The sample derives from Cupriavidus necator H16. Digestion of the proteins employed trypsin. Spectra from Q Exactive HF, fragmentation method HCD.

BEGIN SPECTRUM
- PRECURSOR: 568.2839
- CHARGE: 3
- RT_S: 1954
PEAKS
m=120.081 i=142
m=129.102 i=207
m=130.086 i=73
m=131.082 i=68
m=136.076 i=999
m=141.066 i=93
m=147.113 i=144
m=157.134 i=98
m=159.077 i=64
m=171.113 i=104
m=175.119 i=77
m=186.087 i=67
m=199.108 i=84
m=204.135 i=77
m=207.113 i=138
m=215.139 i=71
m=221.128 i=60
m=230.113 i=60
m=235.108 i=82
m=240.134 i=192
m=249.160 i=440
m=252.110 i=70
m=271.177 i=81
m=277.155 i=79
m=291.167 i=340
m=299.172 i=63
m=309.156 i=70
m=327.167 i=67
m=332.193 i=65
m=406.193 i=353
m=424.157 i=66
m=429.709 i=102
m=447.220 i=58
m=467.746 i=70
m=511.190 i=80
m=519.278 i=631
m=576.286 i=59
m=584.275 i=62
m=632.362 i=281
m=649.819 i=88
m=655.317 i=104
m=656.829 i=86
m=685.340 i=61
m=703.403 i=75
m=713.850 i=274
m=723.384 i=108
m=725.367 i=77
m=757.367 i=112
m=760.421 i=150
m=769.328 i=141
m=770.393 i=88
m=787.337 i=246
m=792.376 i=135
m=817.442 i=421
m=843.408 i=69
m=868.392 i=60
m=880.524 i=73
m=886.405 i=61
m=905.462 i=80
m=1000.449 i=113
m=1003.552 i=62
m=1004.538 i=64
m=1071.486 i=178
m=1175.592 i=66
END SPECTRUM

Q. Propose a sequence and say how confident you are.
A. YLGGHGN[+0.9840]SVGGAIIDSGK
How sure: 0.95

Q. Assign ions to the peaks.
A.
136.076 → imm(Y)
519.278 → y5+
249.160 → a2+
817.442 → y9+
406.193 → y4+
291.167 → y3+
632.362 → y6+
713.850 → y16++
787.337 → b8+
129.102 → y1-H2O+
1071.486 → b12+
760.421 → y8+
147.113 → y1+
769.328 → b8-H2O+
1000.449 → b11+
171.113 → int LG
770.393 → y17++
656.829 → y14++
277.155 → b2+
204.135 → y2+
703.403 → y7+
130.086 → y1-NH3+
252.110 → int GGH
186.087 → int GGA
1175.592 → y13+
299.172 → int GGAI
1003.552 → y11+
584.275 → b13-NH3++
685.340 → y15++
886.405 → b9+
868.392 → b9-H2O+

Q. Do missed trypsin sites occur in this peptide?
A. None were missed.

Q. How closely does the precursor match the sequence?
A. By calculation the m/z is 568.2847, which means an error of -1.4 ppm.

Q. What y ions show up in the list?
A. y1, y2, y3, y4, y5, y6, y7, y8, y9, y11, y13, y14, y15, y16 and y17.